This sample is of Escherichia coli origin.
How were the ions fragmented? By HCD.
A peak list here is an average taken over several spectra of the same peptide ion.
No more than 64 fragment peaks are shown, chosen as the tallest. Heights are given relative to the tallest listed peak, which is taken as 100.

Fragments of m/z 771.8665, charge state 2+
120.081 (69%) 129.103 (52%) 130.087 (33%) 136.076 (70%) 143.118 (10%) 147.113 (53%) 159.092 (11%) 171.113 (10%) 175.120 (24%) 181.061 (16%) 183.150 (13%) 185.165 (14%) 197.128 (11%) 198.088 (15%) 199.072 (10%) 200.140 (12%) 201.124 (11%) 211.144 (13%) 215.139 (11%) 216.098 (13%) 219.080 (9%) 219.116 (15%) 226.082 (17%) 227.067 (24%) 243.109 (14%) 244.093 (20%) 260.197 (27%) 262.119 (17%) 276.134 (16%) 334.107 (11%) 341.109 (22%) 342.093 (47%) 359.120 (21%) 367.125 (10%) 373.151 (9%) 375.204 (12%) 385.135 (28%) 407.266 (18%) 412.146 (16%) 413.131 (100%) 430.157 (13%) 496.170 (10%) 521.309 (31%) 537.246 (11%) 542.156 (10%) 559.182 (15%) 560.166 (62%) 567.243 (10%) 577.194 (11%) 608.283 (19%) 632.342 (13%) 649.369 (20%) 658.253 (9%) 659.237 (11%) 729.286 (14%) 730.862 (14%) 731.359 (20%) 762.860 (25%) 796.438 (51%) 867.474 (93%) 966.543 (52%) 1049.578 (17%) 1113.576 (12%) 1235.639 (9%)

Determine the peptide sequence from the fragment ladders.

The precursor has m/z 771.8665 and charge 2+, which gives a neutral mass of 1541.718 Da.

y series, C-terminal end first, starting from the mass of water plus a proton (19.018):
y1 147.113: +128.095 = K
y2 260.197: +113.084 = L/I
y3 407.266: +147.069 = F
y4 521.309: +114.043 = N
y5 649.369: +128.060 = Q
y6 796.438: +147.069 = F
y7 867.474: +71.036 = A
y8 966.543: +99.069 = V
y9 1113.576: +147.033 = M(+15.99)
Last y -> MH+ (whole peptide): 429.15 = a gap of unknown composition

Stepping through the b ions from the N-terminus, beginning from a proton (1.007):
b2 244.093: +243.086 = a gap that may be D + Q, or E + N, or G + W (this step gives no order)
b3 359.120: +115.027 = D
b4 430.157: +71.037 = A
b5 577.194: +147.037 = M(+15.99)

Sequence with mass gaps: <gap 243.086>DAM[Oxidation]VAFQNFLK. L stands for leucine or isoleucine, which have the same mass.

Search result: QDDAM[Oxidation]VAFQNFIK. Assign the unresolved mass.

243.086 = QD (calculated 243.086)
The peptide's calculated mass is 1541.718 Da.

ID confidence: confident
Peak labels: 147.113 = y(1), 260.197 = y(2), 407.266 = y(3), 521.309 = y(4), 649.369 = y(5), 796.438 = y(6), 867.474 = y(7), 966.543 = y(8), 1113.576 = y(9), 244.093 = b(2), 359.120 = b(3), 430.157 = b(4), 577.194 = b(5), 129.103 = y(1)-H2O, 130.087 = y(1)-NH3, 632.342 = y(5)-NH3, 1049.578 = y(9)-CH4SO, 1235.639 = y(11)-CH4SO, 226.082 = b(2)-H2O, 227.067 = b(2)-NH3, 341.109 = b(3)-H2O, 342.093 = b(3)-NH3, 412.146 = b(4)-H2O, 413.131 = b(4)-NH3, 559.182 = b(5)-H2O, 560.166 = b(5)-NH3, 658.253 = b(6)-H2O, 659.237 = b(6)-NH3, 729.286 = b(7)-H2O, 216.098 = a(2), 762.860 = p-H2O^2, 143.118 = internal VA-CO, 171.113 = internal VA, 219.080 = internal AM[Oxidation], 219.116 = internal AF, 243.109 = internal QN, 262.119 = internal NF, 276.134 = internal FQ, 334.107 = internal DAM[Oxidation], 375.204 = internal NFI, 537.246 = internal FQNF, 120.081 = imm. F